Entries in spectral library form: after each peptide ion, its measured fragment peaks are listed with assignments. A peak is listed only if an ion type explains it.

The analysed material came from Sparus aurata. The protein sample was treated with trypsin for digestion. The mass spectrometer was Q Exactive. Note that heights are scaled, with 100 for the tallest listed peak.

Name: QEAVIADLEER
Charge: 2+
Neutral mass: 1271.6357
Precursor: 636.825
n,m/z (Th),RA,assignment
1,101.071,25,a1
2,102.055,18,immonium E
3,175.118,70,y1
4,230.112,24,a2
5,240.096,27,b2-H2O
6,258.107,32,b2
7,304.160,29,y2
8,311.133,28,b3-H2O
9,312.117,29,b3-NH3
10,329.144,30,b3
11,410.201,24,b4-H2O
12,411.184,22,b4-NH3
13,546.285,45,y4
14,627.816,49,precursor-H2O 2+
15,661.312,30,y5
16,732.348,84,y6
17,845.431,100,y7
18,944.500,28,y8
19,1015.536,49,y9
Probability correct: 99%

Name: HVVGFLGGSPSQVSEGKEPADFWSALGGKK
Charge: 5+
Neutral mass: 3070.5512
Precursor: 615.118
n,m/z (Th),RA,assignment
1,237.133,25,b2
2,295.138,10,int(PSQ-H2O)
3,313.148,14,int(PSQ)
4,355.700,10,b7 2+
5,389.248,18,y4
6,393.221,17,b4
7,502.331,13,y5
8,512.294,25,a5
9,540.289,100,b5
10,573.368,13,y6
11,638.833,13,y12 2+
12,653.372,18,b6
13,660.398,40,y7
14,740.033,24,y21 3+
15,767.414,15,b8
16,846.477,22,y8
17,903.946,25,y17 2+
18,953.480,12,y18 2+
19,993.545,13,y9
20,1061.027,10,y20 2+
21,1061.528,14,y20 2+ iso1
22,1108.571,10,y10
23,1276.660,29,y12
Probability correct: 99%

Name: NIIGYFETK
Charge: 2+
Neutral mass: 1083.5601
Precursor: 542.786
n,m/z (Th),RA,assignment
1,84.045,9,immonium E-H2O
2,84.081,14,immonium K-NH3
3,86.097,84,immonium L/I
4,87.055,5,a1
5,102.055,9,immonium E
6,120.080,29,immonium F
7,129.102,20,y1-H2O
8,130.086,6,y1-NH3
9,136.075,17,immonium Y
10,147.112,11,y1
11,200.138,100,a2
12,228.133,28,b2
13,248.159,13,y2
14,277.117,7,int(FE)
15,334.174,4,int(IGY)
16,341.217,4,b3
17,359.191,6,y3-H2O
18,368.159,4,int(GYF)
19,377.201,5,y3
20,497.201,3,int(GYFE)
21,524.270,6,y4
22,687.331,4,y5
23,744.352,18,y6
24,857.435,24,y7
Probability correct: 99%

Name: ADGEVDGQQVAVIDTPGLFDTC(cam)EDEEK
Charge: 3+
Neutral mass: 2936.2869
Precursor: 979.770
n,m/z (Th),RA,assignment
1,217.081,18,int(DT)
2,229.117,14,int(EV)
3,268.164,18,int(PGL)
4,276.154,13,y2
5,286.138,11,int(GEV)
6,302.097,11,int(DGE)
7,330.164,15,int(IDT)
8,373.133,17,b4
9,530.259,17,int(PGLFD)
10,720.299,68,y12 2+
11,772.304,15,b8
12,809.292,21,y6
13,882.355,12,b9-H2O
14,900.364,31,b9
15,910.337,43,y7
16,999.432,24,b10
17,1025.367,59,y8
18,1053.450,12,b11-NH3
19,1070.466,43,b11
20,1169.535,28,b12
21,1172.433,75,y9
22,1285.512,12,y10
23,1342.543,33,y11
24,1439.589,100,y12
25,1655.663,15,y14
Probability correct: 99%